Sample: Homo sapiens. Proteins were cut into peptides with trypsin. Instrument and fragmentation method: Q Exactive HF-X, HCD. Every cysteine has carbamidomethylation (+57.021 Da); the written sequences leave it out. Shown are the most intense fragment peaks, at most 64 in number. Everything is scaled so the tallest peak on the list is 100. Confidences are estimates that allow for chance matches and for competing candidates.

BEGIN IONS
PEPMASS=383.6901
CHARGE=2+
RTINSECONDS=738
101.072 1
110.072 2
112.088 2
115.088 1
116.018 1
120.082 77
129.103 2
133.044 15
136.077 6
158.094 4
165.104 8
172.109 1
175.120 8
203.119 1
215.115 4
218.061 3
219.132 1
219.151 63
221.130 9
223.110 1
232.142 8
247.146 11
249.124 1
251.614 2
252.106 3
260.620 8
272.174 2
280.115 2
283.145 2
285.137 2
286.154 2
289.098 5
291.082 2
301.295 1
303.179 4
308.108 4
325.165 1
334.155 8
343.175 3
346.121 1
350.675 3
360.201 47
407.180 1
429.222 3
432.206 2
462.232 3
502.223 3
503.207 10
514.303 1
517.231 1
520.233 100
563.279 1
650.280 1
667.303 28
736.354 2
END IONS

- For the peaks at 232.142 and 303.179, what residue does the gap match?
  Subtraction gives 71.037, which matches the residue mass of alanine (A) (71.037).

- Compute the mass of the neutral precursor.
  By the relation M = (m/z − 1.00728) × 2, M is 765.366 Da.

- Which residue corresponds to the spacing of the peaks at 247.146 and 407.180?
  gap=160.034; residue=cysteine (C) with carbamidomethylation; residue mass=160.031

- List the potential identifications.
  VFCGAGR (prob. 99%)

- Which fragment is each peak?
  175.120 -> y1 +R; 232.142 -> y2 +G; 303.179 -> y3 +A; 360.201 -> y4 +G; 520.233 -> y5 +C; 260.620 -> y5++; 667.303 -> y6 +F; 334.155 -> y6++; 247.146 -> b2 +VF; 407.180 -> b3 +C; 158.094 -> y1-NH3; 215.115 -> y2-NH3; 286.154 -> y3-NH3; 343.175 -> y4-NH3; 503.207 -> y5-NH3; 252.106 -> y5-NH3++; 650.280 -> y6-NH3; 517.231 -> b5-H2O; 219.151 -> a2; 218.061 -> CG internal; 280.115 -> FC-CO internal; 289.098 -> CGA internal; 308.108 -> FC internal; 346.121 -> CGAG internal; 112.088 -> R-NH3 immonium; 120.082 -> F immonium; 133.044 -> C(cam) immonium

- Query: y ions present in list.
  y1, y2, y3, y4, y5 and y6.

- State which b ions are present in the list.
  b2 and b3.

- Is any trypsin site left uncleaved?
  None present.